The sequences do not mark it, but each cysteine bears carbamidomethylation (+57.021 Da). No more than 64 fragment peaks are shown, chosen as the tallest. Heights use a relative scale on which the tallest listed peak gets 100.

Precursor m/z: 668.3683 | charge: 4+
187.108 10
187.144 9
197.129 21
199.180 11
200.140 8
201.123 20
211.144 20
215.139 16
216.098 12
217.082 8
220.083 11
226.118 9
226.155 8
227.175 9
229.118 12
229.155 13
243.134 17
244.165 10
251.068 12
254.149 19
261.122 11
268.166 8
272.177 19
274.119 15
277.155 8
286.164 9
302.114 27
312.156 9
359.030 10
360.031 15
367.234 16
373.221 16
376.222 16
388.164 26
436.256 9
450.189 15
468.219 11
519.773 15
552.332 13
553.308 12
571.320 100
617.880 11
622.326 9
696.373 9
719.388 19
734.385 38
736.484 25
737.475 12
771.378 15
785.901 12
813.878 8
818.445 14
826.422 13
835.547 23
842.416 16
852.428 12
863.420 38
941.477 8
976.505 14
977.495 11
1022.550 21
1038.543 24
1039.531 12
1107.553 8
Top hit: ALNKPVIVASQLLESMIEYPTPTR
Probability: 90%
Mods: none | Share of listed intensity explained: 31% | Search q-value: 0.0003 | Residues whose order the peaks leave open: A1-V8, A9-L12, L13-S15, P20-T21, P22-R24
Peaks accounted for:
- 254.149: b5-NH3 2+
- 277.155: y5-H2O 2+
- 286.164: y5 2+
- 373.221: y3
- 552.332: b11-H2O 2+
- 553.308: y5-H2O
- 571.320: y5
- 617.880: b12 2+
- 734.385: y6
- 835.547: b8
- 863.420: y7
- 976.505: y8
- 1107.553: y9

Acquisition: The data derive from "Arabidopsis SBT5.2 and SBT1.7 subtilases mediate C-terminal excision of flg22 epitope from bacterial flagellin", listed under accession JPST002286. Sample conditions: organism: Arabidopsis thaliana; strain: Columbia; material: leaf apoplastic fluid; genotype: wild type; extract: Lys-C/trypsin digest. Protease: trypsin. The peptide ions were fragmented by HCD; the mass spectrometer was Q Exactive.